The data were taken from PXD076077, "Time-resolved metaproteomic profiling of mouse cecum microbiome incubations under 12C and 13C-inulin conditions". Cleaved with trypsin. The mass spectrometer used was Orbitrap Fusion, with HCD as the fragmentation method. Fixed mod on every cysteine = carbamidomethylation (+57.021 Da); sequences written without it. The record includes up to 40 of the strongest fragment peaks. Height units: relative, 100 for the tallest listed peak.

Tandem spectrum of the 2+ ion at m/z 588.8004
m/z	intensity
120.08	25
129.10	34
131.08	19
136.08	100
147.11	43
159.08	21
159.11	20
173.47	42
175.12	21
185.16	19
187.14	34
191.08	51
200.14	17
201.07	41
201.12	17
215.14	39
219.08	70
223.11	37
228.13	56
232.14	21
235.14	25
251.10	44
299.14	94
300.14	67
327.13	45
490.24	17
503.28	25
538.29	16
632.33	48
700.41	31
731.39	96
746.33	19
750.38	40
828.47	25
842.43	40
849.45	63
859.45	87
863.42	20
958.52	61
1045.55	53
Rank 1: MSVQVENLEK - very strong
Molecular formula: C49H85N13O18S | Calculated monoisotopic mass: 1175.5856 Da | Precursor mass error: +0.5 ppm | Observed mass: 1175.586 Da | Order not fixed by the main ion series: N7-E9
Explained peaks: 147.11 (y1+) | 503.28 (y4+) | 632.33 (y5+) | 731.39 (y6+) | 859.45 (y7+) | 958.52 (y8+) | 1045.55 (y9+) | 219.08 (b2+) | 129.10 (y1-H2O+) | 842.43 (y7-NH3+) | 201.07 (b2-H2O+) | 300.14 (b3-H2O+) | 191.08 (a2+) | 200.14 (int(VQ-CO)) | 228.13 (int(VQ))